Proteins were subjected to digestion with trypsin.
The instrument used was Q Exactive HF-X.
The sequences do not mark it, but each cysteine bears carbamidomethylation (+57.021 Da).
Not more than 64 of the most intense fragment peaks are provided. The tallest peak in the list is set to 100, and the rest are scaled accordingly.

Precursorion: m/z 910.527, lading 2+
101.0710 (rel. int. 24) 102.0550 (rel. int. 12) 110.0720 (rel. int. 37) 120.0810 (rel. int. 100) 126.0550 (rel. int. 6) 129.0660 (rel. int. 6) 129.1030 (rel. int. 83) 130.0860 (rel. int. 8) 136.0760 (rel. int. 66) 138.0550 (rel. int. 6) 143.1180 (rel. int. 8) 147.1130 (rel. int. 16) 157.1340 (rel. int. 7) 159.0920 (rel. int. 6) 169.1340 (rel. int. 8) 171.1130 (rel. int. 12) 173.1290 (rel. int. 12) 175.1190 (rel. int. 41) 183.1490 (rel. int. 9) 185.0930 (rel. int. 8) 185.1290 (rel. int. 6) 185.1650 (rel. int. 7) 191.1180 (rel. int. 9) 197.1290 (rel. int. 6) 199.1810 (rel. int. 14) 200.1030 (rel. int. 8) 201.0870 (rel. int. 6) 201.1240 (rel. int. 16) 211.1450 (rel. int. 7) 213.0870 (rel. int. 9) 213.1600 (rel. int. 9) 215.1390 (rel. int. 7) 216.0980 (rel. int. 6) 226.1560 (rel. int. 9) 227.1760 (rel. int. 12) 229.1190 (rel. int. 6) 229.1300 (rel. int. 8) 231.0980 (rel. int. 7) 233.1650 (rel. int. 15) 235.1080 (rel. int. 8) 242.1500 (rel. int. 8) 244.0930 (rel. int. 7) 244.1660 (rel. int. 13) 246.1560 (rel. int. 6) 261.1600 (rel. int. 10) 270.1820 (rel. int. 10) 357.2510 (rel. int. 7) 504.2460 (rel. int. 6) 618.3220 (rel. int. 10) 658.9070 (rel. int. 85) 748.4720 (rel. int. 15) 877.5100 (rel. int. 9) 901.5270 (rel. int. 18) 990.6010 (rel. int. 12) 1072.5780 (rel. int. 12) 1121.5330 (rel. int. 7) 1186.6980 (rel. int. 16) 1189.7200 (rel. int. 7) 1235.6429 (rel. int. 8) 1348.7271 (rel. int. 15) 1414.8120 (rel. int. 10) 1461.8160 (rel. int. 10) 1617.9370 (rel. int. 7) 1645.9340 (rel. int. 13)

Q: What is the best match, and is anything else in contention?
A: LFQDLGRLEYLLLAR - very high

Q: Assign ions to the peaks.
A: 101.0710 (Imm-Q), 102.0550 (Imm-E), 120.0810 (Imm-F), 136.0760 (Imm-Y), 143.1180 (internal-LG-CO), 157.1340 (internal-LA-CO), 171.1130 (internal-LG), 175.1190 (y1), 185.1290 (internal-LA), 199.1810 (internal-LL-CO), 201.1240 (internal-DL-CO), 216.0980 (internal-QD-CO), 227.1760 (internal-LL), 229.1190 (internal-DL), 229.1300 (y2-NH3), 233.1650 (a2), 244.0930 (internal-QD), 246.1560 (y2), 261.1600 (b2), 504.2460 (b4), 618.3220 (b10 2+), 658.9070 (y11 2+), 748.4720 (y6), 877.5100 (y7), 901.5270 (p-H2O 2+), 990.6010 (y8), 1072.5780 (b9), 1186.6980 (y10-NH3), 1235.6429 (b10), 1348.7271 (b11), 1414.8120 (y12-NH3), 1461.8160 (b12), 1617.9370 (a14), 1645.9340 (b14)